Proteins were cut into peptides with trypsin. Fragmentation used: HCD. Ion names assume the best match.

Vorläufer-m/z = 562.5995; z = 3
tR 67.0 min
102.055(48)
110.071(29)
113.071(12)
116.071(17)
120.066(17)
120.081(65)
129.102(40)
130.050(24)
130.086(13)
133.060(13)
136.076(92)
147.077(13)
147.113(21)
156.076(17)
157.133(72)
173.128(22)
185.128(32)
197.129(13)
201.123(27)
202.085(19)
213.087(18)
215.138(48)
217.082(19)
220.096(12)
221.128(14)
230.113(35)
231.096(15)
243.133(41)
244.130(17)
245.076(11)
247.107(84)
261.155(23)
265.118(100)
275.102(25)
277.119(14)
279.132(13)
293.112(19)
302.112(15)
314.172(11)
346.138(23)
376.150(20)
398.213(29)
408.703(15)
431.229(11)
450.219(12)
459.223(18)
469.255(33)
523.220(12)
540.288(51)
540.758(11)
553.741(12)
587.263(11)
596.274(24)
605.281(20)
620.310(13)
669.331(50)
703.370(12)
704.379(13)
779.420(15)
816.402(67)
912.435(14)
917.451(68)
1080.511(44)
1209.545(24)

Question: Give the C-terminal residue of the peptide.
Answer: Lysine, K.

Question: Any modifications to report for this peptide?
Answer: None.

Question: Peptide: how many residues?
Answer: Length: 14 residues.

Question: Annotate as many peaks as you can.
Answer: y1 +K = 147.113; y2 +N = 261.155; y3 +H = 398.213; y4 +A = 469.255; y5 +A = 540.288; y6 +E = 669.331; y7 +F = 816.402; y7^2 = 408.703; y8 +T = 917.451; y8^2 = 459.223; y9 +Y = 1080.511; y9^2 = 540.758; y10 +E = 1209.545; y10^2 = 605.281; b2 +EY = 293.112; y1-H2O = 129.102; y1-NH3 = 130.086; y2-NH3 = 244.130; y8-H2O^2 = 450.219; y10-H2O^2 = 596.274; b2-H2O = 275.102; b3-H2O = 346.138; a1 = 102.055; a2 = 265.118; int. AI-CO = 157.133; int. AI = 185.128; int. IE-CO = 215.138; int. IE = 243.133; int. FE = 277.119; int. AIE = 314.172; immonium H = 110.071; immonium F = 120.081; immonium Y = 136.076

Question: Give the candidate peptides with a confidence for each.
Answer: EYAIEYTFEAAHNK
Posterior probability: 99%
Runners-up: none in contention

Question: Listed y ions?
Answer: y1, y2, y3, y4, y5, y6, y7, y8, y9 and y10.

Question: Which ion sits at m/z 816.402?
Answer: The ion observed at m/z 816.402 is y7. It represents the last 7 residues (FEAAHNK), charge 1+.